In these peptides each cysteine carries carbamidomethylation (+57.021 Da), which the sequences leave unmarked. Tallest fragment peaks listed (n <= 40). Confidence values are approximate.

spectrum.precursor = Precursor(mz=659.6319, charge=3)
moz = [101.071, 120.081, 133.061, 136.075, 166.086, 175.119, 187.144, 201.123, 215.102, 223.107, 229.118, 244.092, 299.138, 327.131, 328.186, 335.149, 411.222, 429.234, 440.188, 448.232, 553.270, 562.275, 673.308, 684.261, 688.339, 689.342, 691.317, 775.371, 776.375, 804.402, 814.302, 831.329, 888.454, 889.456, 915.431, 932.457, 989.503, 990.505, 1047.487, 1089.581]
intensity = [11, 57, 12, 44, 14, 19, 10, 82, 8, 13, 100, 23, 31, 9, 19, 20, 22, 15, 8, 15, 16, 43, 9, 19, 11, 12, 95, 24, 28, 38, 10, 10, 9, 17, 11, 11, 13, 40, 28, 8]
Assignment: YYGGNEFVDQIENLCR (prob. 0.99)
PTMs: only the fixed ones | Molecular formula: C86H125N23O29S | Cleavages seen: 11 of 15 | From protein: Serine hydroxymethyltransferase (AXG93_313s1130, A0A176VGA1) | Position in protein: 68-83 | Order not shown by the fragments: G3-E6
Annotated peaks: y(5) at 691.32, immonium F at 120.08, immonium Y at 136.08, y(4) at 562.28, y(6) at 804.40, a(2) at 299.14, y(8) at 1047.49, internal NE at 244.09, y(2) at 335.15, b(6) at 684.26, y(1) at 175.12, y(3) at 448.23, y(7)-NH3 at 915.43, immonium Q at 101.07, y(7) at 932.46, b(7) at 831.33, b(7)-NH3 at 814.30, y(5)-H2O at 673.31, b(2) at 327.13, internal VD at 215.10

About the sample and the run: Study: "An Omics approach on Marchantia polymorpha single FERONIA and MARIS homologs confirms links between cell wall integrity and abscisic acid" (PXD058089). The sample derives from Marchantia polymorpha. Recorded for this sample: run type: fraction series; material: thallus with rhizoids; pooled conditions: Tak-1, Tak-2, Mpfer-1, Mpmri-1; extract: strong cation exchange fractionation; fraction: SCX fraction 7. The sample was digested using trypsin. Instrument = Q Exactive Plus; fragmentation = HCD.